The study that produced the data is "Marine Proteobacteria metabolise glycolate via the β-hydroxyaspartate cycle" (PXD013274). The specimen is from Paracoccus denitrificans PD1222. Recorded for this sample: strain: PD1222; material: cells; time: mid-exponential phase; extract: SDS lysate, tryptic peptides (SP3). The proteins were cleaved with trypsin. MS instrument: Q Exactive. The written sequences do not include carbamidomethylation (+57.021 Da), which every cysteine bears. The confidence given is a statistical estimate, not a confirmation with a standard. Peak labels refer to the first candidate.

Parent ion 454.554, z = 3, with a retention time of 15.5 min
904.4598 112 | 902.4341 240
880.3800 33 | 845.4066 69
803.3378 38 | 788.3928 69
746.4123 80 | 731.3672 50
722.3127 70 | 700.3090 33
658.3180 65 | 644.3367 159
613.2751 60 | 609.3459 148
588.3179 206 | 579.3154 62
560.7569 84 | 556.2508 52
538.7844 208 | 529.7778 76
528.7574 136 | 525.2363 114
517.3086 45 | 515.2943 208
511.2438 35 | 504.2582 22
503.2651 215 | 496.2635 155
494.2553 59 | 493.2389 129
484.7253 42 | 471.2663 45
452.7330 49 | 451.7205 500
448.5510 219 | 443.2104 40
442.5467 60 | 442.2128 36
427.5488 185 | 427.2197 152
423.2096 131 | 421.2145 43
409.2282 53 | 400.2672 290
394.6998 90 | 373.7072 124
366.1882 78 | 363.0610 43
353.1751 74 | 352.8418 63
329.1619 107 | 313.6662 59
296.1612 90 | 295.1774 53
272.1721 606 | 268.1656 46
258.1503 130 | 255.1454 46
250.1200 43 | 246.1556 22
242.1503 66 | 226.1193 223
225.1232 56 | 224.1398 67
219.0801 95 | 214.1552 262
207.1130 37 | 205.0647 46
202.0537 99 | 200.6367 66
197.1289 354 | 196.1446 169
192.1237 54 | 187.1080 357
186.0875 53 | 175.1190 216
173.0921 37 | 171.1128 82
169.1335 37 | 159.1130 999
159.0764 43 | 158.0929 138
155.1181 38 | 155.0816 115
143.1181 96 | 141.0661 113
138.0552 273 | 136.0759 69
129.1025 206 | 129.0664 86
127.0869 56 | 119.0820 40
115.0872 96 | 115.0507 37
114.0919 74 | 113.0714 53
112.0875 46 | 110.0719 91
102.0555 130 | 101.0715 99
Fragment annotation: 101.0715: a1; 102.0555: imm E; 112.0875: imm R-17; 158.0929: y1-17; 175.1190: y1; 192.1237: y3-17^2; 200.6367: y3^2; 214.1552: a2; 224.1398: b2-18; 225.1232: b2-17; 242.1503: b2; 255.1454: y2-17; 258.1503: y4^2; 272.1721: y2; 295.1774: b3-18; 296.1612: b3-17; 313.6662: y5-18^2; 366.1882: y6^2; 394.6998: y7^2; 400.2672: y3; 423.2096: y8^2; 442.2128: b4-18; 443.2104: y9-17^2; 448.5510: parent-18^3; 451.7205: y9^2; 493.2389: y10-64^2; 515.2943: y4; 525.2363: y10^2; 528.7574: y11-64^2; 556.2508: b6-18; 560.7569: y11^2; 613.2751: b7-18; 644.3367: y5; 700.3090: b8-18; 731.3672: y6; 788.3928: y7; 845.4066: y8; 902.4341: y9
Candidates, best first:
  QLAM[+15.9949]GGGSEDKPR (99%)
PTMs: oxidation on M4 | Molecular formula: C54H92N18O21S | Calculated mass: 1360.6405 Da | Intensity explained: 42% | Bonds covered: 11 of 12 | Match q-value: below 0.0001 | Protein: Alanine--tRNA ligase (alaS, A1AZL6) | Stretches of unproven order: Q1-L2